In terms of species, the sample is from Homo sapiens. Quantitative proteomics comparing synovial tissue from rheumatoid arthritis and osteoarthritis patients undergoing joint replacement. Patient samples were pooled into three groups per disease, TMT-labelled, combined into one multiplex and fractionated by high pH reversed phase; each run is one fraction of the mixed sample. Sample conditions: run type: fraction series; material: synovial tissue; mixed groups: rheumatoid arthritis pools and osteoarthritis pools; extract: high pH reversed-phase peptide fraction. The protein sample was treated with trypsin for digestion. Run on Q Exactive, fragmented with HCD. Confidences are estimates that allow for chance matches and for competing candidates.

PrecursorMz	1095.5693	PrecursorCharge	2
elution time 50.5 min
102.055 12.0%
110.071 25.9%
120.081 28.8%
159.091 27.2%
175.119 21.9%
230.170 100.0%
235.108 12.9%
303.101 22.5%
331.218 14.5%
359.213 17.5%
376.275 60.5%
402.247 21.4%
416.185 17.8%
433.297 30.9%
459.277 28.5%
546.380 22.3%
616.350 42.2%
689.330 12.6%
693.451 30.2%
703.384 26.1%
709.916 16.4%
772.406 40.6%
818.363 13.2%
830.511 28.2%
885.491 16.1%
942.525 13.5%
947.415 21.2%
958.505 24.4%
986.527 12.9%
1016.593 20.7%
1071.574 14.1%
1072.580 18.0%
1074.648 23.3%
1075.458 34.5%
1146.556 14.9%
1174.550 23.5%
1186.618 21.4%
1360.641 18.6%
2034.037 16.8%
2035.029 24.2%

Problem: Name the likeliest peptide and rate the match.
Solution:
1. [+229.1629]-ESNEEEQVWHFLGK[+229.1629]	0.99

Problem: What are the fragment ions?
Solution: 102.055 imm E | 110.071 imm H | 120.081 imm F | 159.091 imm W | 230.170 intact tag | 331.218 a(1) | 359.213 b(1) | 376.275 y(1) | 433.297 y(2) | 546.380 y(3) | 689.330 b(4) | 693.451 y(4) | 818.363 b(5) | 830.511 y(5) | 947.415 b(6) | 1016.593 y(6) | 1075.458 b(7) | 1146.556 a(8) | 1174.550 b(8) | 1360.641 b(9)

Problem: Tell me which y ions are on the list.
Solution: y1, y2, y3, y4, y5 and y6.